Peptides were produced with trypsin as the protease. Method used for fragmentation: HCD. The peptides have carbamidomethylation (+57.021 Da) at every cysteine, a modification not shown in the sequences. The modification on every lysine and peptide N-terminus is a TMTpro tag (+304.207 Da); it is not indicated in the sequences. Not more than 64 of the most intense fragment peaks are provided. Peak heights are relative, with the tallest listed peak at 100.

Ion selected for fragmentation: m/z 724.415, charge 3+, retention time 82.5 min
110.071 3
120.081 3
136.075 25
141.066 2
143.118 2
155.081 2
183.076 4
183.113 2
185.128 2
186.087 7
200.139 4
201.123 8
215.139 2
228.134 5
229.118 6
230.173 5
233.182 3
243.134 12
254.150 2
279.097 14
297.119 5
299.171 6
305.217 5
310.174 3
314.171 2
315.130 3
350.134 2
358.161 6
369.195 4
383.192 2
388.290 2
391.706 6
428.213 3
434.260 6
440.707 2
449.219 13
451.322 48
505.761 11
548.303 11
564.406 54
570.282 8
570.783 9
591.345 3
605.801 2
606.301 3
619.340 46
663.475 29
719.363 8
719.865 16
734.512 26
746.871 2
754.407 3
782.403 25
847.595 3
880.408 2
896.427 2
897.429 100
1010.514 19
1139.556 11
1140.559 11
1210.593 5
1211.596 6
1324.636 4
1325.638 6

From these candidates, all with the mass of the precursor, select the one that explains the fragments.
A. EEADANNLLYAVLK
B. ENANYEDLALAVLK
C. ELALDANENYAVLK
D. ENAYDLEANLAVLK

D fits best.

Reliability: 99%
Peak assignments: [(136.075, "Y immonium"), (185.128, "int(LA)"), (186.087, "int(NA)"), (200.139, "int(NL-28)"), (201.123, "int(DL-28)"), (215.139, "int(LE-28)"), (228.134, "int(NL)"), (229.118, "int(DL)"), (243.134, "int(LE)"), (279.097, "int(YD)"), (297.119, "int(EAN-18)"), (299.171, "int(ANL)"), (305.217, "whole tag"), (314.171, "int(LEA)"), (315.130, "int(EAN)"), (350.134, "int(AYD)"), (358.161, "int(DLE)"), (428.213, "int(LEAN)"), (434.260, "b1"), (451.322, "y1"), (548.303, "b2"), (564.406, "y2"), (591.345, "a3"), (619.340, "b3"), (663.475, "y3"), (734.512, "y4"), (754.407, "a4"), (782.403, "b4"), (847.595, "y5"), (880.408, "b5-17"), (897.429, "b5"), (1010.514, "b6"), (1139.556, "b7"), (1140.559, "b7 iso1"), (1210.593, "b8"), (1211.596, "b8 iso1"), (1324.636, "b9"), (1325.638, "b9 iso1")]